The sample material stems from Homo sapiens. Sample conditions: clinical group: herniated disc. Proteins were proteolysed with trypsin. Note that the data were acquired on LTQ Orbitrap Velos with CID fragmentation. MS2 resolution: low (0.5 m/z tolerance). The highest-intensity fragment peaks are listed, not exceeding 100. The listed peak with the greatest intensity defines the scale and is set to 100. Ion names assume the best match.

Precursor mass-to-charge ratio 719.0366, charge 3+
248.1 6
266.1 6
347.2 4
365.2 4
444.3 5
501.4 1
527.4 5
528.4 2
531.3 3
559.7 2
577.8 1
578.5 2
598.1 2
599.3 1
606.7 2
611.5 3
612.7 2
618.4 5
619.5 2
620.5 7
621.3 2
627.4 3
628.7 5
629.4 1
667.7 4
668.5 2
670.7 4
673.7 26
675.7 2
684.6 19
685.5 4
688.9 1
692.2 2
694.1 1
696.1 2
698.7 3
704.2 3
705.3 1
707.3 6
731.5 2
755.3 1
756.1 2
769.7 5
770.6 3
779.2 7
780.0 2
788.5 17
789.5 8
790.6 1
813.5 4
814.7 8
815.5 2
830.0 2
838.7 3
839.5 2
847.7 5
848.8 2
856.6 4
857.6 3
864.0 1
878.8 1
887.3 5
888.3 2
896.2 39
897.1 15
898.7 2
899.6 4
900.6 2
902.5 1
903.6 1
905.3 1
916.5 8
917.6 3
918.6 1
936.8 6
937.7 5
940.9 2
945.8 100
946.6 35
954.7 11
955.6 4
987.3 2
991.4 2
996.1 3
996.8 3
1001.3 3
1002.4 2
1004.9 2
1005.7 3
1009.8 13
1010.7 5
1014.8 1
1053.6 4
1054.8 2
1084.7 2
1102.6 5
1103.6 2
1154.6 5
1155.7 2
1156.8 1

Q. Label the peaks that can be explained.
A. y17++ = 945.8 | y16++ = 896.2 | y18+++ = 673.7 | b11++ = 684.6 | y8+ = 788.5 | y18++ = 1009.8 | b17++ = 954.7 | y15++ = 814.7 | y8+ 13C = 789.5 | y9+ = 916.5 | b9+ = 1102.6 | y10++ = 527.4 | y4+ = 444.3 | y11+ = 1154.6 | b15++ = 856.6 | y10+ = 1053.6 | b3+ = 365.2 | y9+ 13C = 917.6 | y12++ = 627.4 | y5+ = 531.3 | b9+ 13C = 1103.6 | y11+ 13C = 1155.7

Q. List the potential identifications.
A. HKVYAC(pam)EVTHQGLSSPVTK
How sure: 90%
Other possibilities: none in contention

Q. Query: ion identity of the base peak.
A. m/z: 945.8 | Ion: y17++ | Description: the last 17 residues (VYACEVTHQGLSSPVTK), charge 2+

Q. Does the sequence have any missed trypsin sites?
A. The sequence shows 1: after K2.